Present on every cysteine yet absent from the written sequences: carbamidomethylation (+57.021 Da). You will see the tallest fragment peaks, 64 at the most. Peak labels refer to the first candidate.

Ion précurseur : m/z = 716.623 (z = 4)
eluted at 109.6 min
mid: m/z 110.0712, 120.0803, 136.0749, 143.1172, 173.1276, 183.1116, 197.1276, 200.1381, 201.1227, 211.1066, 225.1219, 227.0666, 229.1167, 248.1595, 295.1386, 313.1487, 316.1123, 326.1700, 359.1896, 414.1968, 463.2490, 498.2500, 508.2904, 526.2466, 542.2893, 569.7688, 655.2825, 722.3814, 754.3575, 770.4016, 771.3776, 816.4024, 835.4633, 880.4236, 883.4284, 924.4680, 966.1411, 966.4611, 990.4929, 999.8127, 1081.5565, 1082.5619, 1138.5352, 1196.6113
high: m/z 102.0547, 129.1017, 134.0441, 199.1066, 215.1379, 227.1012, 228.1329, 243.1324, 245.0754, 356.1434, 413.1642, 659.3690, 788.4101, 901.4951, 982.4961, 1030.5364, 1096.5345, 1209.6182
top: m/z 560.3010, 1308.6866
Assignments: 248.1595: y2 +TK, 463.2490: y4 +SQ, 560.3010: y5 +P, 659.3690: y6 +V, 788.4101: y7 +E, 901.4951: y8 +I, 1030.5364: y9 +E, 228.1329: b2 +LN, 771.3776: b7, 1096.5345: b10 +PVE, 1209.6182: b11 +I, 1308.6866: b12 +V, 129.1017: y1-H2O, 359.1896: y3-NH3, 542.2893: y5-H2O, 770.4016: y7-H2O, 211.1066: b2-NH3, 200.1381: a2, 197.1276: int PV, 199.1066: int PE-CO, 201.1227: int VE-CO, 215.1379: int EI-CO, 225.1219: int EI-H2O, 227.1012: int PE, 229.1167: int VE, 243.1324: int EI, 295.1386: int PSQ-H2O, 313.1487: int PSQ, 316.1123: int EEG, 326.1700: int PVE, 356.1434: int PEE, 413.1642: int PEEG, 414.1968: int PSQT, 526.2466: int PEEGI, 102.0547: E immonium, 110.0712: H immonium, 136.0749: Y immonium
Top hit: LNVGYSHPVEIVPEEGIEIEVPSQTK (prob. 90%)
Chemical formula: C128H203N31O43; Theoretical neutral mass: 2862.4651 Da; Share of listed intensity explained: 73%; Bonds covered: 12 of 25; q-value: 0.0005; Source protein: Large ribosomal subunit protein uL6 (rplF, P46898)

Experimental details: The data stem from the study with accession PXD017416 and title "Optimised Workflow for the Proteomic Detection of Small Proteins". Sample species: Bacillus subtilis subsp. subtilis str. 168. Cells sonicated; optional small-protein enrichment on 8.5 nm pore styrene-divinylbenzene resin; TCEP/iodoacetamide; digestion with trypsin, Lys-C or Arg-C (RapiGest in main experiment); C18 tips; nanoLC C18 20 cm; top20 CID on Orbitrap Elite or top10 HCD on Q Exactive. The sample: strain: 168 trp+; material: cells (intracellular proteins); extract: Lys-C digest; method: Q Exactive, HCD. Protease for the digest: trypsin. Peptide fragmentation: HCD.